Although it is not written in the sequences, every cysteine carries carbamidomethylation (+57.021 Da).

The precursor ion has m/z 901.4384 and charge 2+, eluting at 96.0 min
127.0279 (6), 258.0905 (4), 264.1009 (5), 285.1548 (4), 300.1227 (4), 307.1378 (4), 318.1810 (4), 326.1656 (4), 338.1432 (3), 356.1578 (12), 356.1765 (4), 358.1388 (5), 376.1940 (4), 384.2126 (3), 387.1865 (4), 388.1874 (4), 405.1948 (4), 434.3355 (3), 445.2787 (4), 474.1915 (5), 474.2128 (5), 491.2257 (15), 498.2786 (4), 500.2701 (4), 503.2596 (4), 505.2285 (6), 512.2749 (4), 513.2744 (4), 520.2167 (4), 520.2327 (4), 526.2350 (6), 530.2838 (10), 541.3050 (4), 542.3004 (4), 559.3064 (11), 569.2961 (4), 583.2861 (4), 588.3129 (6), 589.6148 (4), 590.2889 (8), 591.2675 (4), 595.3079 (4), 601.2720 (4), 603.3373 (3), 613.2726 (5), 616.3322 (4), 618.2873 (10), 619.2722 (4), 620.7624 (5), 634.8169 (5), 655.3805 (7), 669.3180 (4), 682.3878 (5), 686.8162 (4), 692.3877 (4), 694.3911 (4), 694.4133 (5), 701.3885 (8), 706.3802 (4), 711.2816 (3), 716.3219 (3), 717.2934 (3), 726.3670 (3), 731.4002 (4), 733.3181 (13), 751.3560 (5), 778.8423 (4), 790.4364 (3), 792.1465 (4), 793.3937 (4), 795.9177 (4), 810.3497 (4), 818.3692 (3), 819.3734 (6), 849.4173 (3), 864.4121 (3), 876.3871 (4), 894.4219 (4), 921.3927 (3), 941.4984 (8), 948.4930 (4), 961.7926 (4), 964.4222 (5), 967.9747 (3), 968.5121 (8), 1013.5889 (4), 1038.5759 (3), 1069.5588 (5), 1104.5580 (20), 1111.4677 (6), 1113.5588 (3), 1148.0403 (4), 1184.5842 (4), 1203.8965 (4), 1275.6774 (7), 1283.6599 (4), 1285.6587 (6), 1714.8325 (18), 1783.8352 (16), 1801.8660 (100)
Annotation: 968.51 (y8), 1069.56 (y9 +T), 1184.58 (y10 +D), 1283.66 (y11 +V), 1714.83 (y15), 356.16 (b4), 618.29 (b6 +YV), 733.32 (b7 +D), 849.42 (y15-NH3(2+)), 338.14 (b4-H2O), 1801.87 (parent)
What it could be:
1) SPNGYVDTFEFLDAVK, 0.90
Calculated monoisotopic mass: 1800.8570 Da
Error: +2.9 ppm
Protein's organism: Schizosaccharomyces pombe
Measured neutral mass: 1800.862 Da

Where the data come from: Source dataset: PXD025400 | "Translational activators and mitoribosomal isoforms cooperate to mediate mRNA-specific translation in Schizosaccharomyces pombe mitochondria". Organism(s): Schizosaccharomyces pombe 927. The sample: material: mitochondria; extract: anti-cMyc immunoprecipitate. Peptides were generated by digestion with trypsin. Data acquired on timsTOF Pro.